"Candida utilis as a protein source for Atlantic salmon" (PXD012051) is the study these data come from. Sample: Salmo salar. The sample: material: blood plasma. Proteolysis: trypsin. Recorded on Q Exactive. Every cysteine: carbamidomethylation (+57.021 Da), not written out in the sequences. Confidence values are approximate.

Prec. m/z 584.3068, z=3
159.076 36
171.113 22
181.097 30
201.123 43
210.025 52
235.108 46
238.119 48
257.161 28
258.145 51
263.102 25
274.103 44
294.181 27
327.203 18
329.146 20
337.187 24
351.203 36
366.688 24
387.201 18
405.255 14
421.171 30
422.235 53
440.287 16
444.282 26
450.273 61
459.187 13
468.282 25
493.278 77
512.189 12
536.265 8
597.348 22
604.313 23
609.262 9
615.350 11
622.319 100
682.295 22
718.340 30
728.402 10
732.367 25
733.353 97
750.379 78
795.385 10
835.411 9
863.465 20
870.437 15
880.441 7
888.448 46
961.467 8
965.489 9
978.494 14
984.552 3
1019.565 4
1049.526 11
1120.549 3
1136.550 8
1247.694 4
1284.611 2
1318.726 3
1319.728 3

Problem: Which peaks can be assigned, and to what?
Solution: 493.278 [y4], 622.319 [y5 +E], 750.379 [y6 +Q], 863.465 [y7 +I], 978.494 [y8 +D], 1049.526 [y9 +A], 1136.550 [y10 +S], 171.113 [b2 +LG], 468.282 [b5 +PTV], 615.350 [b6 +F], 888.448 [b9 +SAD], 257.161 [y2-H2O], 258.145 [y2-NH3], 604.313 [y5-H2O], 732.367 [y6-H2O], 733.353 [y6-NH3], 366.688 [y6-H2O 2+], 961.467 [y8-NH3], 351.203 [b4-H2O], 450.273 [b5-H2O], 870.437 [b9-H2O], 440.287 [a5], 159.076 [SA internal], 201.123 [TV internal], 235.108 [FS internal], 274.103 [SAD internal], 329.146 [QEA internal], 421.171 [FSAD internal]

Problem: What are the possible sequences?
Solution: LGPTVFSADIQEAFQK, probability 99%

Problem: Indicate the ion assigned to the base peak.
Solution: The ion at m/z 622.319 is y5, corresponding to the last 5 residues (EAFQK), charge 1+.